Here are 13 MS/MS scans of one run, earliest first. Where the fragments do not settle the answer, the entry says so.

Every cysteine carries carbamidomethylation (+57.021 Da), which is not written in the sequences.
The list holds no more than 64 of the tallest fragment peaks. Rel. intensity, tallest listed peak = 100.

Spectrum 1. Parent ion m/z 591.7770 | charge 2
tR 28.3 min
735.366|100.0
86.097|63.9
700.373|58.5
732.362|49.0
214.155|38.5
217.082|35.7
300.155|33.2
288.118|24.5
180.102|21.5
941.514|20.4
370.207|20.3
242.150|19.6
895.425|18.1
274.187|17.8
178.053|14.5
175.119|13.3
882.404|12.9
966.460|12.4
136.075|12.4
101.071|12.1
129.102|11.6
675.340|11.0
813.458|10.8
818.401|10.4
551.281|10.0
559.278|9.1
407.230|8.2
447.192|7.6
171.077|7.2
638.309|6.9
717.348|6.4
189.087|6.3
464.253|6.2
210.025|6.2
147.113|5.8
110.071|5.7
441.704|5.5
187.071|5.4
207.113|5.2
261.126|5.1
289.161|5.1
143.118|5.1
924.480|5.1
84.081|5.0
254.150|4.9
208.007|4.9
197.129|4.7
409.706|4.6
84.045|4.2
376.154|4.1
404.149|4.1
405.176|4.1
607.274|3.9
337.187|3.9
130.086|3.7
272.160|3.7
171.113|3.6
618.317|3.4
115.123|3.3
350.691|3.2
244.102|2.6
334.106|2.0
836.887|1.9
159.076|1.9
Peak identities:
175.12 y1
289.16 y2
618.32 y5
675.34 y6
732.36 y7
895.43 y8
966.46 y9
217.08 b2
288.12 b3
189.09 a2
84.05 imm(E-H2O)
86.10 imm(L/I)
136.08 imm(Y)
Candidate peptides: {"TDAYGGSLENR": 0.90}
PTMs: none
Calculated mass: 1181.5313 Da
Matched intensity: 31%
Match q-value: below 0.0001
Protein: Salicylyl-CoA 5-hydroxylase (RAM_42960, A0A9R0P694)
Location: 582-592
Taxon: Amycolatopsis mediterranei
Order not fixed by the main ion series: T1-D2, S7-E9
Likely interfering peptide: ADIM[Oxidation]PSSGPYK (2+), giving y1 147.11, b2 187.07, b3 300.16, y3 407.23, b4 447.19, y5 551.28, y6 638.31, y7 735.37, y8 882.40

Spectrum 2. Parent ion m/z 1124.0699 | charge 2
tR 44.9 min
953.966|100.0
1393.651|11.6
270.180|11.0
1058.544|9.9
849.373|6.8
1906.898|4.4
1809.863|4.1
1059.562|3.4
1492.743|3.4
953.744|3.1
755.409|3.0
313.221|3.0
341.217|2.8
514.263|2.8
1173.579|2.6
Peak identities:
1058.54 y10
1173.58 y11
1393.65 y13
1492.74 y14
1809.86 y17
1906.90 y18
953.97 y18 2+
270.18 b3
341.22 b4
755.41 b8
313.22 a4
514.26 PPGYV internal
Candidate peptides: {"LVGAPPGYVGYDQGGQLTEAVR": 0.90}
PTMs: none
Calculated mass: 2246.1331 Da
Matched intensity: 92%
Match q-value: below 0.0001
Protein: Chaperone protein ClpB (clpB, A0A9R0P8C6)
Location: 651-672
Taxon: Amycolatopsis mediterranei
Order not fixed by the main ion series: L1-G3, P6-Y8, G10-Y11, Q13-R22

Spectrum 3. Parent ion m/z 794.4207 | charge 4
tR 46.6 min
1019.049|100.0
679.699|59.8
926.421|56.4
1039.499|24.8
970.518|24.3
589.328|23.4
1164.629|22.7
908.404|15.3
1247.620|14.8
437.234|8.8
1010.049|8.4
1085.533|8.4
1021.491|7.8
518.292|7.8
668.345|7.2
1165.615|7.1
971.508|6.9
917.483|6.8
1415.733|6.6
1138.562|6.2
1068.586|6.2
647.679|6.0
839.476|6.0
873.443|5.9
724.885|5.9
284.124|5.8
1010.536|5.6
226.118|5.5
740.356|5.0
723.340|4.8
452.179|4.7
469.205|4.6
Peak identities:
518.29 y5
589.33 y6
839.48 y8
1164.63 y11
1415.73 y13
970.52 y19 2+
1019.05 y20 2+
679.70 y20 3+
1068.59 y21 2+
469.21 b5
740.36 b8
926.42 b10
1039.50 b11
1138.56 b12
1010.05 y20-H2O 2+
1010.54 y20-NH3 2+
452.18 b5-NH3
723.34 b8-NH3
908.40 b10-H2O
1021.49 b11-H2O
226.12 PAG internal
284.12 PGE internal
Candidate peptides: {"QGPGEVTAADIVPPAGVTVHNPDLHIASLNGK": 0.90}
PTMs: none
Calculated mass: 3173.6469 Da
Matched intensity: 84%
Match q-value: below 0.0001
Protein: DNA-directed RNA polymerase subunit alpha (rpoA, A0A9R0NRB7)
Location: 100-131
Taxon: Amycolatopsis mediterranei
Order not fixed by the main ion series: Q1-E5, V6-A8, A9-D10, P14-V19, H20-N21, P22-L24, H25-I26, S28-K32

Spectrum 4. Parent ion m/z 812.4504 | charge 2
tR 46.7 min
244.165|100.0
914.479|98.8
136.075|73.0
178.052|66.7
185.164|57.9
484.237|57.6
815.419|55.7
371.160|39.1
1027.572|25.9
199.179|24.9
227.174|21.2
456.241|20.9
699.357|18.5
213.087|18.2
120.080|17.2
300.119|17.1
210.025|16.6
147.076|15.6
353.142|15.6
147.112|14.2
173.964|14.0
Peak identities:
147.11 y1
244.17 y2
815.42 y8
914.48 y9
1027.57 y10
699.36 y14 2+
227.17 b2
199.18 a2
213.09 PD internal
300.12 PDS internal
484.24 PDSAI internal
Candidate peptides: {"ILPDSAIVNAVTADPK": 0.90}
PTMs: none
Calculated mass: 1622.8879 Da
Matched intensity: 57%
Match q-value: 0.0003
Protein: Ribonuclease D (RAM_13420, A0A9R0U7Z0)
Location: 254-269
Taxon: Amycolatopsis mediterranei
Order not fixed by the main ion series: P3-A6, N9-D14

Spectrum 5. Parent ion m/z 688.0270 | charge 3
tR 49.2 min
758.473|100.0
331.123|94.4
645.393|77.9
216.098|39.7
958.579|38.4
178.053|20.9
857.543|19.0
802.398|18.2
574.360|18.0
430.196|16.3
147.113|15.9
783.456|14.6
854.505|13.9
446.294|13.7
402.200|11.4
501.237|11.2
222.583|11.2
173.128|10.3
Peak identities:
147.11 y1
446.29 y4
574.36 y5
645.39 y6
758.47 y7
857.54 y8
958.58 y9
216.10 b2
331.12 b3
430.20 b4
501.24 b5
402.20 a4
Candidate peptides: {"TNDVAGDGTTTATVLAQSLVK": 0.99}
PTMs: none
Calculated mass: 2061.0590 Da
Matched intensity: 84%
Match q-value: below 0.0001
Protein: Chaperonin GroEL (groEL, A0A9R0U687)
Location: 80-100
Taxon: Amycolatopsis mediterranei
Order not fixed by the main ion series: T1-N2, G6-A12, S18-V20

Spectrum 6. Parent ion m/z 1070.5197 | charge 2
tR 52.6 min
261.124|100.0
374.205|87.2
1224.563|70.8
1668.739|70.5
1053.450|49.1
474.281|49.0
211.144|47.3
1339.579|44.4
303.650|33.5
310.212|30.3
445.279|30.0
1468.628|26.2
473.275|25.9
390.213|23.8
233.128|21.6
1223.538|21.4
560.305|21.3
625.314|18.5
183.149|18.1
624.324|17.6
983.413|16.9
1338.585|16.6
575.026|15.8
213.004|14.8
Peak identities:
390.21 y3
624.32 y5
1053.45 y9
1338.59 y12
261.12 b2
374.21 b3
473.28 b4
560.31 b5
233.13 a2
445.28 a4
183.15 PI-CO internal
211.14 PI internal
310.21 PIV internal
Candidate peptides: {"YPIVSIEDGLAQDDYAGWK": 0.90}
PTMs: none
Calculated mass: 2139.0161 Da
Matched intensity: 56%
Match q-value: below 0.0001
Protein: Enolase (eno, A0A9R0P5Q3)
Location: 279-297
Taxon: Amycolatopsis mediterranei
Order not fixed by the main ion series: Y1-P2, I6-E7, D8-L10, A11-D14, Y15-A16, G17-K19

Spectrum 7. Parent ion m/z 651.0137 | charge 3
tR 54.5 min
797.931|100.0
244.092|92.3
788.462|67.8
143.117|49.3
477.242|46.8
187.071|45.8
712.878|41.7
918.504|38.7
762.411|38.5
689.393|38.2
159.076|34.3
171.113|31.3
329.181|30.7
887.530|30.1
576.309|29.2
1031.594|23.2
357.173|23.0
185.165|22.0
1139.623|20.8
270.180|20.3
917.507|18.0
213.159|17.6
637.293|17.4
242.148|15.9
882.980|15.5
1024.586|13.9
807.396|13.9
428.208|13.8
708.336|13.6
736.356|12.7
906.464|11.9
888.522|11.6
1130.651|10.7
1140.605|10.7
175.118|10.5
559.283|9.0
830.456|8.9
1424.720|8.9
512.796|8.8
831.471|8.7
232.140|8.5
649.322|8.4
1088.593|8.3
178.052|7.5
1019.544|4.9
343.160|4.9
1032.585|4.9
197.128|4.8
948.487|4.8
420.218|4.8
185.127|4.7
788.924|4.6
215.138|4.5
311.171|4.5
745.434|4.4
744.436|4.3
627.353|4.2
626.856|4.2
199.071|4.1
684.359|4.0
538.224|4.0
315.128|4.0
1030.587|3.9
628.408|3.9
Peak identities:
175.12 y1
420.22 y4
477.24 y5
576.31 y6
689.39 y7
788.46 y8
887.53 y9
1024.59 y10
512.80 y10 2+
1139.62 y11
626.86 y12 2+
684.36 y13 2+
712.88 y14 2+
762.41 y15 2+
797.93 y16 2+
882.98 y18 2+
918.50 y19 2+
187.07 b2
244.09 b3
357.17 b4
428.21 b5
559.28 y6-NH3
788.92 y16-H2O 2+
159.08 a2
329.18 a4
143.12 GI-CO internal
171.11 GI internal
185.13 IA internal
185.17 VL-CO internal
213.16 VL internal
242.15 AGI internal
270.18 LVG internal
343.16 AVGD internal
627.35 y12 2+ isotope
Candidate peptides: {"DAGIAVGDIDHVVLVGGSTR": 0.99}
PTMs: none
Calculated mass: 1950.0171 Da
Matched intensity: 78%
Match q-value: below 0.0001
Protein: Chaperone protein DnaK (dnaK, A0A9R0P7W7)
Location: 299-318
Taxon: Amycolatopsis mediterranei
Order not fixed by the main ion series: G17-T19

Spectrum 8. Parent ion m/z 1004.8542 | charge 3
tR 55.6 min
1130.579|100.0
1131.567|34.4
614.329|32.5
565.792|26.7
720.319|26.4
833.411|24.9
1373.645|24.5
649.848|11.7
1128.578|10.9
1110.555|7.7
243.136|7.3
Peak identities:
720.32 y7
833.41 y8
1130.58 y11
565.79 y11 2+
1373.65 y14
1128.58 b12
1110.56 b12-H2O
Candidate peptides: {"AVGIDLGTTNSVVAVLEGGEPTVIANSEGSR": 0.60}

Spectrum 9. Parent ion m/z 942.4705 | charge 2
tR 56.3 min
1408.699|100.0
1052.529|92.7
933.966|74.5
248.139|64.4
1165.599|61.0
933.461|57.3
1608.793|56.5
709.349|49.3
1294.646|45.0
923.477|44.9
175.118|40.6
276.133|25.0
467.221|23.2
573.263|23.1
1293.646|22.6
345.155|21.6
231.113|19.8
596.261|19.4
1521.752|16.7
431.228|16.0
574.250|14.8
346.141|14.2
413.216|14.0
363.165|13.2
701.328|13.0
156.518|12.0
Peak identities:
175.12 y1
467.22 y3
596.26 y4
709.35 y5
923.48 y7
1052.53 y8
1165.60 y9
1293.65 y10
1408.70 y11
1521.75 y12
1608.79 y13
276.13 b2
363.17 b3
345.16 b3-H2O
346.14 b3-NH3
573.26 b5-H2O
574.25 b5-NH3
701.33 b6-H2O
248.14 a2
933.46 precursor-H2O 2+
933.97 precursor-NH3 2+
Candidate peptides: {"QFSIDQLETILEYER": 0.99}
PTMs: none
Calculated mass: 1882.9313 Da
Matched intensity: 89%
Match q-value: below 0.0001
Protein: DUF8129 domain-containing protein (RAM_41390, A0A9R0P5Q2)
Location: 198-212
Taxon: Amycolatopsis mediterranei
Order not fixed by the main ion series: Q1-F2, T9-I10, Y13-E14

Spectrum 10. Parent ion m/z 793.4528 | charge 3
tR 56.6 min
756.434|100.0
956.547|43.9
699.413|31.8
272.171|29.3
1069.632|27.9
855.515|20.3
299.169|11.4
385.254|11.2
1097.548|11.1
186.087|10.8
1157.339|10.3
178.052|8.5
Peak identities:
272.17 y2
385.25 y3
699.41 y7
756.43 y8
956.55 y10
1069.63 y11
186.09 b2
299.17 b3
1097.55 b12
Candidate peptides: {"NALNTAVIGGADLVITVGGTGVLPR": 0.90}
PTMs: none
Calculated mass: 2377.3329 Da
Matched intensity: 88%
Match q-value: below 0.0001
Protein: Molybdenum cofactor biosynthesis protein (RAM_42715, A0A9R0UDL9)
Location: 59-83
Taxon: Amycolatopsis mediterranei
Order not fixed by the main ion series: N1-A2, N4-D12, L13-V14, T16-V17, G19-V22, P24-R25

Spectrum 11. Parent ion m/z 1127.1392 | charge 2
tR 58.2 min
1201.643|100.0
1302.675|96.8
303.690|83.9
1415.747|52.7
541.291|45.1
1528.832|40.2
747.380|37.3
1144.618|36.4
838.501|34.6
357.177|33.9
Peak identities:
747.38 y7
1144.62 y11
1201.64 y12
1302.68 y13
1415.75 y14
1528.83 y15
541.29 b5
838.50 b8
Candidate peptides: {"AILQDIAILTGGQVISEDVGLK": 0.90}
PTMs: none
Calculated mass: 2252.2628 Da
Matched intensity: 79%
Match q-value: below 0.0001
Protein: Chaperonin GroEL (groEL, A0A9R0UDX7)
Location: 285-306
Taxon: Amycolatopsis mediterranei
Order not fixed by the main ion series: A1-D5, I6-A7, G12-I15, S16-K22

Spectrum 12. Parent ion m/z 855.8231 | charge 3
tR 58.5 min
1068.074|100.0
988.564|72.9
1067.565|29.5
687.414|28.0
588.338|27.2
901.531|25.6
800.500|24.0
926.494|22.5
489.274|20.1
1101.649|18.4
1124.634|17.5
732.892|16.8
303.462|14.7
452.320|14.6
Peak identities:
489.27 y4
588.34 y5
687.41 y6
800.50 y7
901.53 y8
988.56 y9
1101.65 y10
452.32 b4
732.89 b14 2+
Candidate peptides: {"KPLLIIAEDVDGEALSTLVVNSLR": 0.90}
PTMs: none
Calculated mass: 2564.4425 Da
Matched intensity: 57%
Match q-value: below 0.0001
Protein: Chaperonin GroEL (groEL, A0A9R0U687)
Location: 243-266
Taxon: Amycolatopsis mediterranei
Order not fixed by the main ion series: K1-L4, I5-A14, N21-R24

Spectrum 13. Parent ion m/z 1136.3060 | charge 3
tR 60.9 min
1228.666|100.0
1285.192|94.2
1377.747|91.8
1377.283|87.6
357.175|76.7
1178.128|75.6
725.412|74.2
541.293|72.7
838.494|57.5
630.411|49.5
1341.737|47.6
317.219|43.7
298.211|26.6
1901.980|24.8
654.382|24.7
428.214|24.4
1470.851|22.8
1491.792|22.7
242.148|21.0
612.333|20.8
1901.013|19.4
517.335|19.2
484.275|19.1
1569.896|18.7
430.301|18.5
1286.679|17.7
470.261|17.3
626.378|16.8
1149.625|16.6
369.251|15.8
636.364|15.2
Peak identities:
317.22 y3
430.30 y4
517.34 y5
630.41 y6
1470.85 y14
1569.90 y15
1901.01 y18
1149.63 y22 2+
1178.13 y23 2+
1228.67 y24 2+
1285.19 y25 2+
1341.74 y26 2+
1377.28 y27 2+
298.21 b3
541.29 b5
654.38 b6
725.41 b7
838.49 b8
636.36 b6-H2O
242.15 LQ internal
357.18 LQD internal
428.21 QDIA internal
470.26 ILQD internal
Candidate peptides: {"AILQDIAILTGGQVISEDVGLKLENADLSLLGK": 0.90}
PTMs: none
Calculated mass: 3405.8971 Da
Matched intensity: 82%
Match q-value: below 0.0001
Protein: Chaperonin GroEL (groEL, A0A9R0UDX7)
Location: 285-317
Taxon: Amycolatopsis mediterranei
Order not fixed by the main ion series: A1-L3, Q4-D5, G12-I15, S16-D18, G20-D27, L31-K33

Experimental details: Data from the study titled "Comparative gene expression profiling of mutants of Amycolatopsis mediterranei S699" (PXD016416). This one is from Amycolatopsis mediterranei S699. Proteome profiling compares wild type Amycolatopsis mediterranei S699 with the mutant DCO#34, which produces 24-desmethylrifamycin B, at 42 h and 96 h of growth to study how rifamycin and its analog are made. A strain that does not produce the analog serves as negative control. The digesting enzyme was trypsin. Run on Q Exactive.